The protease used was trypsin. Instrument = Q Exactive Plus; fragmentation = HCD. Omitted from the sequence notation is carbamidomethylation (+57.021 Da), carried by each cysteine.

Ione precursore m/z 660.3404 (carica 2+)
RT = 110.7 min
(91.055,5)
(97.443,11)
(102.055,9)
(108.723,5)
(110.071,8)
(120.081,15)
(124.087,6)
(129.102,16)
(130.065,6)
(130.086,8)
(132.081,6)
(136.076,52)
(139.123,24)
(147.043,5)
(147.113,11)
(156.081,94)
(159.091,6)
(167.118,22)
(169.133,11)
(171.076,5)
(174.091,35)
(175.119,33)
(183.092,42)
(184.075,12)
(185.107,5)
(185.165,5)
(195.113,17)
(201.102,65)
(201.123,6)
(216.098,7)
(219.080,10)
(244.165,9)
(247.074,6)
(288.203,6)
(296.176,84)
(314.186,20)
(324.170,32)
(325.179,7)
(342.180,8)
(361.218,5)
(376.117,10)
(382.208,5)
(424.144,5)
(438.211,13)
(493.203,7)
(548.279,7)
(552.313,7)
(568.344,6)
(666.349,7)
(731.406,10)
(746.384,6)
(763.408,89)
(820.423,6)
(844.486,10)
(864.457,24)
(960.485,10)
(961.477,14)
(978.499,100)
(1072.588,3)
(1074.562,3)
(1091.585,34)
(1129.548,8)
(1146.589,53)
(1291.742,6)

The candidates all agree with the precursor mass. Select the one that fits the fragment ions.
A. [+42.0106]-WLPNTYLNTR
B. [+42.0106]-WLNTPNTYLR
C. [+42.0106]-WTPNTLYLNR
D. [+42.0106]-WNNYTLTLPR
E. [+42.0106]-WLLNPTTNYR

B. The b and y ions that match come to 5 for A, 10 for B, 2 for C, 2 for D and 5 for E.

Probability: 0.85
Matched peaks: 978.499 y8 | 763.408 y6 | 201.102 a1 | 136.076 imm. Y | 1091.585 y9 | 175.119 y1 | 324.170 b2-H2O | 864.457 y7 | 314.186 a2 | 961.477 y8-NH3 | 438.211 b3-H2O | 960.485 y8-H2O | 342.180 b2 | 216.098 internal NT | 552.313 y4 | 666.349 y5 | 288.203 y2 | 159.091 imm. W | 746.384 y6-NH3 | 382.208 y6++ | 1074.562 y9-NH3